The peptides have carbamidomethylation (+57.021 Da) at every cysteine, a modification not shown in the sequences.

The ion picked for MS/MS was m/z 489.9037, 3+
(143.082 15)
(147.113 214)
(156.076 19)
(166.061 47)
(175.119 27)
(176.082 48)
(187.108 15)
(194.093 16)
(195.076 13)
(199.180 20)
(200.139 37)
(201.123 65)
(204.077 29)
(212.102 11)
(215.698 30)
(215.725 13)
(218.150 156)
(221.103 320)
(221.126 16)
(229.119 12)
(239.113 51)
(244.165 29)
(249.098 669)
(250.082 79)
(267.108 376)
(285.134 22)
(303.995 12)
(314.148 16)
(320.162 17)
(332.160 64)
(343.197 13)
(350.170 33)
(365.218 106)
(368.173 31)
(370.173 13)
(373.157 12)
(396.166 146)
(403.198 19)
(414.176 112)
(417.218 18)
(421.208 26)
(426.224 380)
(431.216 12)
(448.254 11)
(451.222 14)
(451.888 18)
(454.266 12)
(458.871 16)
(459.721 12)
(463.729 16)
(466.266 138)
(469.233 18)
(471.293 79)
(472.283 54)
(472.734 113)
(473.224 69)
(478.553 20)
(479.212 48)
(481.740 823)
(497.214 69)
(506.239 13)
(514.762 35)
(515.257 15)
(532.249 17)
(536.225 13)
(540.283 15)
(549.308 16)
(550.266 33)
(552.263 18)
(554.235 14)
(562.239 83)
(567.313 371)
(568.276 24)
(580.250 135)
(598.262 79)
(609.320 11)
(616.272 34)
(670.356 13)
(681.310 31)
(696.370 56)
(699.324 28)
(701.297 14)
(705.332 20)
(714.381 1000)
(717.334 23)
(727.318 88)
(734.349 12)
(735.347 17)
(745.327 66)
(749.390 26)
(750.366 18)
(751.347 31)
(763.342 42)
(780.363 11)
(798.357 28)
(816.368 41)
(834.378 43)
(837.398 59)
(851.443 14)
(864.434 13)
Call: NPNNPNAHSDFLK
Conf.: 90%
PTMs: none
Chemical formula: C63H94N20O21
Theoretical neutral mass: 1466.6902 Da
What each peak is: 147.113 y1, 194.093 b2-H2O, 195.076 b2-NH3, 212.102 b2, 451.888 y12+++, 506.239 y9-NH3++, 514.762 y9++, 609.320 y5, 734.349 precursor++
Likely co-fragmented peptide: EHFTTFAK, 2+, precursor 490.75. Ions: 218.150 y2, 267.108 b2, 365.218 y3, 414.176 b3, 466.266 y4, 567.313 y5, 616.272 b5, 714.381 y6, 763.342 b6, 834.378 b7, 851.443 y7

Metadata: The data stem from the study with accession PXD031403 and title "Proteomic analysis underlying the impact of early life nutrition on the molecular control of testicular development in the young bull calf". The sample was sourced from Bos taurus. Sample conditions: material: testes parenchyma. Proteins were cut into peptides with trypsin. Instrument = Q Exactive; fragmentation = HCD.